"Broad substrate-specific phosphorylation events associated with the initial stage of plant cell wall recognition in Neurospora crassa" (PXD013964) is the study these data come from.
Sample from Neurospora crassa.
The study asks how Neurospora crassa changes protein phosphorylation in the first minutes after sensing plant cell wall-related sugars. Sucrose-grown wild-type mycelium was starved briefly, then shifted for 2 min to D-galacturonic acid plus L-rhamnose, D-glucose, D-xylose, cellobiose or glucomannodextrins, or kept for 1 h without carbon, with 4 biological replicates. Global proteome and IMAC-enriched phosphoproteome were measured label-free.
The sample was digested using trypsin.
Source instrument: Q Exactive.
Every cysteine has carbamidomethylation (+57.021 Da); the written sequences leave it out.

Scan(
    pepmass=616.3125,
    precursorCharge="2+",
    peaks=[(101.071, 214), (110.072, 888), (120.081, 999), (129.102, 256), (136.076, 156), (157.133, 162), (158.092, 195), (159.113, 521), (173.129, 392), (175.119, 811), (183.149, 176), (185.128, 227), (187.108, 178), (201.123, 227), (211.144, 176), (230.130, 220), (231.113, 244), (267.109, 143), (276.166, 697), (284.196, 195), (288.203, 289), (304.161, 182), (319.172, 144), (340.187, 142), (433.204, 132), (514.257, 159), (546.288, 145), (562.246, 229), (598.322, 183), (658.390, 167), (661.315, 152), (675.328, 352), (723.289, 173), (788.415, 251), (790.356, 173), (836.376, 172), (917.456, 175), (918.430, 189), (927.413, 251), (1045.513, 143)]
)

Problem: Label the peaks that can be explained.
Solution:
* 175.119 = y1
* 159.113 = a2
* 675.328 = y5
* 788.415 = y6
* 562.246 = y4
* 101.071 = imm(Q)
* 158.092 = y1-NH3
* 304.161 = y2
* 187.108 = b2
* 917.456 = y7
* 514.257 = y8-H2O^2
* 1045.513 = y8
* 433.204 = y3

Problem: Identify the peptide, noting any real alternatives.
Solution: SVQEIIEEER, 99%

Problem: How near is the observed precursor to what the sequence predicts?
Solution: Calculation gives m/z 616.3119, hence an error of +1.0 ppm.

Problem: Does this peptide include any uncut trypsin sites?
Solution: The peptide contains none.

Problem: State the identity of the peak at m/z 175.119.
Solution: m/z 175.119 is identified as y1, representing the last residue (R), charge 1+.